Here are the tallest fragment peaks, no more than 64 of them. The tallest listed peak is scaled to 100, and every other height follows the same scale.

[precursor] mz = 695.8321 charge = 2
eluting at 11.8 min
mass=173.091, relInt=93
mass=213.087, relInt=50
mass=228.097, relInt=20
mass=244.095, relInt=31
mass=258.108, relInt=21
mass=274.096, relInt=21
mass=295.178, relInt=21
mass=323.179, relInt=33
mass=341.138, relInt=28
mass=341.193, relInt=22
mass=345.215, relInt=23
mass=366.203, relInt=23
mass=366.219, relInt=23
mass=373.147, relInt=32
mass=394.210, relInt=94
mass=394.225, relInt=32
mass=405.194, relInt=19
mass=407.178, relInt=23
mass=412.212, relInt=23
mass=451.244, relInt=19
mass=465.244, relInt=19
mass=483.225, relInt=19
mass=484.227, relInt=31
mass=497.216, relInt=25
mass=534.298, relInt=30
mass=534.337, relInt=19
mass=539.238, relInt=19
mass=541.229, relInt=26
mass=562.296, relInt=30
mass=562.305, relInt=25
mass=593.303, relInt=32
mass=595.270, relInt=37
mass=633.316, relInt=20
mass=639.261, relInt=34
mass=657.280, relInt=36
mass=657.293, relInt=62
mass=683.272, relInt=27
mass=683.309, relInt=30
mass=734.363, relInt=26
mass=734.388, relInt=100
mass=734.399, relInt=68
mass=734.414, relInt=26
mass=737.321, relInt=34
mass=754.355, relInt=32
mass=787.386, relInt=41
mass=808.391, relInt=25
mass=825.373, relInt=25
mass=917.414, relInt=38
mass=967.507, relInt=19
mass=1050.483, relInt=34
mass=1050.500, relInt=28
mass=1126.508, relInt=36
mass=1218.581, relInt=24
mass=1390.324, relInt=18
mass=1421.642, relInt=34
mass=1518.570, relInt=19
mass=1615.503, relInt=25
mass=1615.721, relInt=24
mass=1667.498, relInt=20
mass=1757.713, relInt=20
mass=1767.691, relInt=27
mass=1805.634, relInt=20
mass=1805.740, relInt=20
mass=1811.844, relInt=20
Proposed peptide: DAGDVGAAPPGAAPAPG - 90%
Modified residues: none; Chemical formula: C59H91N17O22; Calculated mass: 1389.6525 Da; Precursor mass error: -2.0 ppm; Bonds covered: 5 of 16; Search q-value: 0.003; Protein: Apoptosis regulator Bcl-2 (BCL2, P10415); Species: Homo sapiens; Measured neutral mass: 1389.650 Da
Assignments: {"173.091": "y2+", "244.095": "b3+", "412.212": "y5+", "639.261": "b8-H2O+", "657.280": "b8+", "734.388": "y9+", "1050.483": "b13+", "1218.581": "b15+"}

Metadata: The sample comes from Homo sapiens. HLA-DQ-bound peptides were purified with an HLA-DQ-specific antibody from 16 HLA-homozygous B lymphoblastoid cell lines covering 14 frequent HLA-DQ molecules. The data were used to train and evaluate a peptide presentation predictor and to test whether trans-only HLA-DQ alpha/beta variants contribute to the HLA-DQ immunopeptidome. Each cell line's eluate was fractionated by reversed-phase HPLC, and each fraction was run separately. Measurement was carried out with no protease digestion. The data come from TripleTOF 5600.